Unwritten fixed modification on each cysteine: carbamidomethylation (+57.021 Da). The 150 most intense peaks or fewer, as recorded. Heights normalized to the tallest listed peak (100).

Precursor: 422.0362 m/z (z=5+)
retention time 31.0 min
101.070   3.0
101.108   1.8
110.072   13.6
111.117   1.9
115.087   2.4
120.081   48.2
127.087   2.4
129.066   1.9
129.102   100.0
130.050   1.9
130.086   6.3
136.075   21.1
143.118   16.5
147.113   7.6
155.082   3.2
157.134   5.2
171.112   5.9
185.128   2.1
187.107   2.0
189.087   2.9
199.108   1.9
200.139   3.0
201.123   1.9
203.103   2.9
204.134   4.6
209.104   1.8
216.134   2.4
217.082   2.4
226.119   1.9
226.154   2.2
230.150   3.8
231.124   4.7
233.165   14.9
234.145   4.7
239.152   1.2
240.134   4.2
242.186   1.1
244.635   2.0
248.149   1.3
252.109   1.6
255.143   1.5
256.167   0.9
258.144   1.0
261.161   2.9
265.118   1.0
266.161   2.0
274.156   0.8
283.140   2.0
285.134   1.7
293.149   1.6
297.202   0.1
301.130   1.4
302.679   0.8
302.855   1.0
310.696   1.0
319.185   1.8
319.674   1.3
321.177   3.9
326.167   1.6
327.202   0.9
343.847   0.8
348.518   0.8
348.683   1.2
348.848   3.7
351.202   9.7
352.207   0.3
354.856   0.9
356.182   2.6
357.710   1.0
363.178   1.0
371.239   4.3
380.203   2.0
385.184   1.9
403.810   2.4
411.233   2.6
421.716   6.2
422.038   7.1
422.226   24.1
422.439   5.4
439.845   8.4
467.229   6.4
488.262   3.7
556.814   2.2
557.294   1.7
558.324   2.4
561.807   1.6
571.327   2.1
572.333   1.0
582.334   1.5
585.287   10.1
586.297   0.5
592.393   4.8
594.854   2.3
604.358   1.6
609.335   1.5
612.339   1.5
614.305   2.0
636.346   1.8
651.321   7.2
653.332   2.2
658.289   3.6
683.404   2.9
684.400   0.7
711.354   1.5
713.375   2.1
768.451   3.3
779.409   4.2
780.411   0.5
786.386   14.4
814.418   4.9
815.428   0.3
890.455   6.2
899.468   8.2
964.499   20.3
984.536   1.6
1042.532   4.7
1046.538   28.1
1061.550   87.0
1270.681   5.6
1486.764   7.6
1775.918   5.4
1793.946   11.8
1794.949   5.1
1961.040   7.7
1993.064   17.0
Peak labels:
* 147.113 = y1
* 234.145 = y2
* 321.177 = y3
* 585.287 = y5
* 293.149 = y5^2+
* 713.375 = y6
* 814.418 = y7
* 984.536 = y9
* 556.814 = y10^2+
* 1270.681 = y12
* 1486.764 = y14
* 1793.946 = y17
* 1993.064 = y19
* 185.128 = b2
* 261.161 = b5^2+
* 310.696 = b6^2+
* 561.807 = b11^2+
* 129.102 = y1-H2O
* 130.086 = y1-NH3
* 216.134 = y2-H2O
* 203.103 = y4-NH3^2+
* 348.683 = y6-NH3^2+
* 1775.918 = y17-H2O
* 157.134 = a2
* 422.038 = p^5+
* 240.134 = internal AVS-H2O
* 258.144 = internal AVS
* 101.108 = imm K
* 110.072 = imm H
* 136.075 = imm Y
* 815.428 = y7 M+1
* 1794.949 = y17 M+1
Possible identities:
1) LAKHAVSEGTKAVTKYTSSK | 0.99
Elemental formula: C92H156N26O30
Theoretical neutral mass: 2105.1481 Da
Error: -1.6 ppm
Matched intensity: 36%
Bonds covered: 14 of 19
Neutral mass: 2105.145 Da

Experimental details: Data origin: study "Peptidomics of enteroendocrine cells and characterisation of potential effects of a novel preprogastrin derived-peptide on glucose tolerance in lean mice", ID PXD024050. Species sampled: Mus musculus. FACS-sorted cells or tissue homogenised in 6 M guanidine HCl, 80% acetonitrile precipitation, HLB µElution SPE, reduction and alkylation; nano-flow LC-MS/MS on Q Exactive Plus, data-dependent acquisition, PEAKS identification. No digest: the peptides were measured without adding a protease.